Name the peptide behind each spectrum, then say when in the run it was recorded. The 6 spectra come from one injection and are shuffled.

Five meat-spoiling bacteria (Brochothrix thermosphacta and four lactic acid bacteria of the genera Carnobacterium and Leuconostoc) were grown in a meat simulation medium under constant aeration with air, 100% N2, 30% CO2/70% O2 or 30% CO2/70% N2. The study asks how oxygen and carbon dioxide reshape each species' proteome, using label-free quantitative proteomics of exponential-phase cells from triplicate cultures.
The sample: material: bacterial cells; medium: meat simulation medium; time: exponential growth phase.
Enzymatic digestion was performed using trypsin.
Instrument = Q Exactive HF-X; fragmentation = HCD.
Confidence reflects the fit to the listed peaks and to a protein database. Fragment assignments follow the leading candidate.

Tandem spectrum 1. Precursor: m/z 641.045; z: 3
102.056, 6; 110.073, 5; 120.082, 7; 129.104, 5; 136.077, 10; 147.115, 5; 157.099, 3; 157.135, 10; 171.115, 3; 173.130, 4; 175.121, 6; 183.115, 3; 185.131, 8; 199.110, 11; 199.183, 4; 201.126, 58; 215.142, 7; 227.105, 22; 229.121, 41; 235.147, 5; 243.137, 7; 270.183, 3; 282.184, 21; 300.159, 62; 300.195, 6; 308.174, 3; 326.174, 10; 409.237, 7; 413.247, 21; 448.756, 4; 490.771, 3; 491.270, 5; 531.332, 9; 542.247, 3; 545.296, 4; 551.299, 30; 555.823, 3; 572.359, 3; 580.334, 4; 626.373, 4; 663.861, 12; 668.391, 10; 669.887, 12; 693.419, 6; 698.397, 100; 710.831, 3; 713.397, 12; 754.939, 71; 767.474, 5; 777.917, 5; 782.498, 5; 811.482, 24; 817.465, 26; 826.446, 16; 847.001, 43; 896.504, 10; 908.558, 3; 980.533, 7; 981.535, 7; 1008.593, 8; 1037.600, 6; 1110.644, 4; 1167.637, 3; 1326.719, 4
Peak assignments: {"immonium E": 102.056, "int IA-28": 157.135, "int IG": 171.115, "y1": 175.121, "int IA": 185.131, "int PE-28": 199.110, "a2": 201.126, "int PE": 227.105, "b2": 229.121, "b3": 300.159, "b4": 413.247, "b9-17^2": 448.756, "y5": 572.359, "y11^2": 626.373, "y12^2": 669.887, "y13^2": 698.397, "y14^2": 754.939, "y7": 782.498, "y15^2": 811.482, "b16^2": 817.465, "y16^2": 847.001, "y9": 1008.593}
Peptide call: DIALIGSSRPEPIVANLR
How sure: 0.99
Recorded at 53.1 min

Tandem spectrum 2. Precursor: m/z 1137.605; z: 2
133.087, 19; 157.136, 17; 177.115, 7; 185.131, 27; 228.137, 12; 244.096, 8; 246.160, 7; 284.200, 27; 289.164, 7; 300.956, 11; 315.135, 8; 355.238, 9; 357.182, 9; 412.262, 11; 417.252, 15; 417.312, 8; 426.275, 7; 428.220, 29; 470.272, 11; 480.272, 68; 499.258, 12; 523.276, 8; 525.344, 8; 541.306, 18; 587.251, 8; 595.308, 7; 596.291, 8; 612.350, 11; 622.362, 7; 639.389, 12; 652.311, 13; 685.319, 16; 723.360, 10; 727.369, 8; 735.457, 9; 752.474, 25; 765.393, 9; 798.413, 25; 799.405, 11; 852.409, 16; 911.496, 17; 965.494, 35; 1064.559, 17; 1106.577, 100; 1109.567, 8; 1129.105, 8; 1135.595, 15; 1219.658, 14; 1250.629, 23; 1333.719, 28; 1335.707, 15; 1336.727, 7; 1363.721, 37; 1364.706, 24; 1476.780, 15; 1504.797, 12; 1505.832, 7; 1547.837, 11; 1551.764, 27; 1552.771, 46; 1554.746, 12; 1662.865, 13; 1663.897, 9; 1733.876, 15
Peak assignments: {"a2": 157.136, "b2": 185.131, "int DQ": 244.096, "y2": 246.160, "int AVL": 284.200, "int ADQ": 315.135, "int DQI": 357.182, "b4": 428.220, "y4": 480.272, "b5": 541.306, "b6-17": 595.308, "b6": 612.350, "y6": 723.360, "b7": 727.369, "b8": 798.413, "y7": 852.409, "b9": 911.496, "y8": 965.494, "y9": 1064.559, "precursor-17^2": 1129.105, "y10": 1135.595, "y11": 1250.629, "y12": 1363.721, "y13": 1476.780, "y14": 1547.837, "y15": 1662.865, "y16": 1733.876}
Peptide call: IADQIADAILDAVLEQDPHAR
How sure: 0.99
Recorded at 67.0 min

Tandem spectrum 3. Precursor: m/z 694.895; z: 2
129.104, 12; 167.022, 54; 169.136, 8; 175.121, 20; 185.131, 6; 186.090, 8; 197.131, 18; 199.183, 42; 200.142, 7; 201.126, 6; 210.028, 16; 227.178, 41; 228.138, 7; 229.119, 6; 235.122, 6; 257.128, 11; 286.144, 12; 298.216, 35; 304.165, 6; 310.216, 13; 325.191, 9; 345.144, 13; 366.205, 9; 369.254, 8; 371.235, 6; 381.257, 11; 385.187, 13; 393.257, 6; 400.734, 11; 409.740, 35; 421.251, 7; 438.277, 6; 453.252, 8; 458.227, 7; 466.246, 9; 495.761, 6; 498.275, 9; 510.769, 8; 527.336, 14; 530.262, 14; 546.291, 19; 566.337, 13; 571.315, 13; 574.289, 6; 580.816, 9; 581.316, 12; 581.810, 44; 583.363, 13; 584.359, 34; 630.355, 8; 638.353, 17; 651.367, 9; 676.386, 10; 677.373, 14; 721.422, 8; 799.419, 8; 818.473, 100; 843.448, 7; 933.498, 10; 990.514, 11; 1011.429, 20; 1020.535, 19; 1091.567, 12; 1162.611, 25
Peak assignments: {"y1": 175.121, "int LA": 185.131, "a2": 199.183, "b2": 227.178, "int PH": 235.122, "b3": 298.216, "int AASD": 345.144, "b4": 369.254, "y8^2": 409.740, "b5-18": 438.277, "y10^2": 510.769, "y5": 527.336, "y11^2": 546.291, "b6": 571.315, "y12^2": 581.810, "y6": 584.359, "y13^2": 638.353, "y7": 721.422, "y8": 818.473, "y9": 933.498, "y10": 1020.535, "y11": 1091.567, "y12": 1162.611}
Peptide call: LLAASDPHGPAALR
How sure: 0.99
Apparently also in the isolation window: VEGIFNAKPEER/2 at m/z 694.87, with b2 229.119, b3 286.144, y2 304.165, y4 530.262, y7 843.448, y8 990.514
Recorded at 37.4 min

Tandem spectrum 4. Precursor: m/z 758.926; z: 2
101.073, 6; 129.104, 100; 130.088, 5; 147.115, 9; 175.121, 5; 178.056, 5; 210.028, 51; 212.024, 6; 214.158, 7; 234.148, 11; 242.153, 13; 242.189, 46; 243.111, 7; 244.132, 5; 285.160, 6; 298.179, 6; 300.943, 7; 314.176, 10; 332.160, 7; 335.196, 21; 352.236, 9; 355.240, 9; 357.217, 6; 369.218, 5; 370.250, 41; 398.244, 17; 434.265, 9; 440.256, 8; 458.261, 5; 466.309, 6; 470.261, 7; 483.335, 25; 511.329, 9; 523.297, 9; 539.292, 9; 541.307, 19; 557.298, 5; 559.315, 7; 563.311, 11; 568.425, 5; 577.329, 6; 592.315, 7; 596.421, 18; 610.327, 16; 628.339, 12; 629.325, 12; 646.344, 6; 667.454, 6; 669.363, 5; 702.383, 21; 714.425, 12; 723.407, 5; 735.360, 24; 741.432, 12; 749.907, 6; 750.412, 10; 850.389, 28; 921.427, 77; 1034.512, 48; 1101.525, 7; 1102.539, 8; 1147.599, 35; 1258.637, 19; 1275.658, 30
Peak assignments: {"immonium Q": 101.073, "y1-18": 129.104, "y1-17": 130.088, "y1": 147.115, "int QL-28": 214.158, "y2": 234.148, "int QL": 242.153, "b2": 242.189, "y3": 335.196, "b3-18": 352.236, "int QLI": 355.240, "b3": 370.250, "y4": 434.265, "b4-17": 466.309, "b4": 483.335, "y5": 563.311, "a5": 568.425, "b5": 596.421, "y12-18^2": 629.325, "b6": 667.454, "y13^2": 702.383, "y7": 735.360, "precursor-17^2": 750.412, "y8": 850.389, "y9": 921.427, "y10": 1034.512, "y11": 1147.599, "y12-17": 1258.637, "y12": 1275.658}
Peptide call: LKQLIADGDEVTSK
How sure: 0.99
Recorded at 36.7 min

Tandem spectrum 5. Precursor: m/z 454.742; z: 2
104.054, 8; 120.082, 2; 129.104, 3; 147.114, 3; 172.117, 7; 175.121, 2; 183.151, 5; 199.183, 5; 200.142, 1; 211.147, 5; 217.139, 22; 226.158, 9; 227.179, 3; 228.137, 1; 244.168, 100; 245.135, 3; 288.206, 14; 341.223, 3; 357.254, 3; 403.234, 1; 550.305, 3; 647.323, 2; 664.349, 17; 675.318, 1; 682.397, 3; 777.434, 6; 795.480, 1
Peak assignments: {"immonium M": 104.054, "immonium F": 120.082, "y1": 175.121, "a2": 217.139, "b2": 245.135, "y2": 288.206, "y3": 403.234, "y4": 550.305, "y5-17": 647.323, "y5": 664.349, "y6": 777.434}
Peptide call: MLNFDLR
How sure: 0.99
Recorded at 51.2 min

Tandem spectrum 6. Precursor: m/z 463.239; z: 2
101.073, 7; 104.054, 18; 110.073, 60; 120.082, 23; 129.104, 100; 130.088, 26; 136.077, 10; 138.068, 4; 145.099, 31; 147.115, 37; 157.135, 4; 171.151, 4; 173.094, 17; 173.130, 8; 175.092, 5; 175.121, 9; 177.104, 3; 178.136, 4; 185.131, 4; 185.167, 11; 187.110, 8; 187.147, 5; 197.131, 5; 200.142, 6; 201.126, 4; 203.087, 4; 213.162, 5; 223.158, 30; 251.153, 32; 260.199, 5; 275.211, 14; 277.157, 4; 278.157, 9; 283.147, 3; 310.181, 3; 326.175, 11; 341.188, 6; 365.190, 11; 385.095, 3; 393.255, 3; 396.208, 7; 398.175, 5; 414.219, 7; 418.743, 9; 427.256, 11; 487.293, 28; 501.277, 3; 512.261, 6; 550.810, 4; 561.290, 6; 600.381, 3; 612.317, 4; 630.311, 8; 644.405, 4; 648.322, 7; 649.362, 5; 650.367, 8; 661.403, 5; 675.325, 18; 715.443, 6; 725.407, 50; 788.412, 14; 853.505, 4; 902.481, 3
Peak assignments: {"immonium M": 104.054, "immonium H": 110.073, "immonium F": 120.082, "y1-18": 129.104, "y1-17": 130.088, "immonium Y": 136.077, "y1": 147.115, "a2": 223.158, "b2": 251.153, "int LY": 277.157, "y2": 278.157, "y3": 365.190, "b3-18": 396.208, "int YFS": 398.175, "b3": 414.219, "y4": 512.261, "b4": 561.290, "b5-18": 630.311, "b5": 648.322, "y5": 675.325, "y6": 788.412}
Peptide call: HLYFSMK
How sure: 0.99
Recorded at 40.2 min